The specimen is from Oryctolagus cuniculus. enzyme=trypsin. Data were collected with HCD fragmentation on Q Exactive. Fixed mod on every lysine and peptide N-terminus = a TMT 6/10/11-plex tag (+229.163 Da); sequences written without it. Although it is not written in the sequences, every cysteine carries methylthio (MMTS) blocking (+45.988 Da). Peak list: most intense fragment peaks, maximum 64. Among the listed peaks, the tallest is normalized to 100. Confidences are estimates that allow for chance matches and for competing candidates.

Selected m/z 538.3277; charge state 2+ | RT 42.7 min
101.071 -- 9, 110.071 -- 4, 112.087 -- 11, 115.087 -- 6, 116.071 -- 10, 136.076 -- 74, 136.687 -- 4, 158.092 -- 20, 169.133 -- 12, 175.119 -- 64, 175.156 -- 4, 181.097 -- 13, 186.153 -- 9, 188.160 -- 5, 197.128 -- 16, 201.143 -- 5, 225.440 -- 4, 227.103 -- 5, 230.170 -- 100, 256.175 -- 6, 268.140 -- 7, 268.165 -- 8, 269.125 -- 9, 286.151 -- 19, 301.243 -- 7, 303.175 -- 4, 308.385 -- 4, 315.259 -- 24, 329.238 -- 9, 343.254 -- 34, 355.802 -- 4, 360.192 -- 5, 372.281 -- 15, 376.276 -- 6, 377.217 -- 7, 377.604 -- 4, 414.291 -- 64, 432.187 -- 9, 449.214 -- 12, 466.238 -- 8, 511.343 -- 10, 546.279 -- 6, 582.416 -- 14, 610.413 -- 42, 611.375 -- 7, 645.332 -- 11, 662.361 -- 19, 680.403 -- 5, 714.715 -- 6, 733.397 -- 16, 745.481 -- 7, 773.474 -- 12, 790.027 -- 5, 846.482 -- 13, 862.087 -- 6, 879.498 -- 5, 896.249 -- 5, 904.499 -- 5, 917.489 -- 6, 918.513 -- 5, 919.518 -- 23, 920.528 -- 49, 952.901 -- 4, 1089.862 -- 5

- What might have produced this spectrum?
  LAPVYQR
ID confidence: 95%

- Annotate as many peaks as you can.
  {"y1": 175.119, "y2": 303.175, "y3": 466.238, "y5": 662.361, "y6": 733.397, "b1": 343.254, "b2": 414.291, "b3": 511.343, "b4": 610.413, "b5": 773.474, "y1-17": 158.092, "y2-17": 286.151, "y3-17": 449.214, "y5-17": 645.332, "a1": 315.259, "a4": 582.416, "a5": 745.481, "PV-28 internal": 169.133, "PV internal": 197.128, "APV internal": 268.165, "PVY internal": 360.192, "immonium Q": 101.071, "immonium R-17": 112.087, "immonium Y": 136.076, "cleaved tag": 230.170}

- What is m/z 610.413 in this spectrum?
  m/z: 610.413 | Ion: b4 | Description: the first 4 residues (LAPV), charge 1+